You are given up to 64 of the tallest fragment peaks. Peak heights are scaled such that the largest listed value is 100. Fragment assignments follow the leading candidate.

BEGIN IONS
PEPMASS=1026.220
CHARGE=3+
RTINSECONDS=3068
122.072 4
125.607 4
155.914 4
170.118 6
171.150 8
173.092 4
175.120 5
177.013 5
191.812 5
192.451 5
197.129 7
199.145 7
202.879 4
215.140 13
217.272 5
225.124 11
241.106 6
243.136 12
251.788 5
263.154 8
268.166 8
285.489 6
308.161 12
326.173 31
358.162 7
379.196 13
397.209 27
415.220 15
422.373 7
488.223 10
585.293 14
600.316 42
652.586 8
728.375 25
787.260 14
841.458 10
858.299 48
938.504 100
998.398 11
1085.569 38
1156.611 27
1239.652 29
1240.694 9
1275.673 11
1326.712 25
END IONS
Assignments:
m/z 175.120: y1 +R
m/z 600.316: y5
m/z 728.375: y6 +Q
m/z 841.458: y7 +L
m/z 938.504: y8 +P
m/z 1085.569: y9 +F
m/z 1156.611: y10 +A
m/z 1326.712: y12 +GL
m/z 197.129: internal TL-H2O
m/z 215.140: internal TL
m/z 225.124: internal EI-H2O
m/z 243.136: internal EI
Putative IDs:
1. [Acetyl]-VKTEISVESKHQTLQGLAFPLQPEAQR	0.90
Mods: acetylation on the N-terminus
Explained intensity: 47%
Bond coverage: 8 of 26
Protein match: Twinfilin-2 (TWF2, Q6IBS0)
Protein's organism: Homo sapiens

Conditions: The analysed material came from Homo sapiens. Fragmentation was carried out by HCD.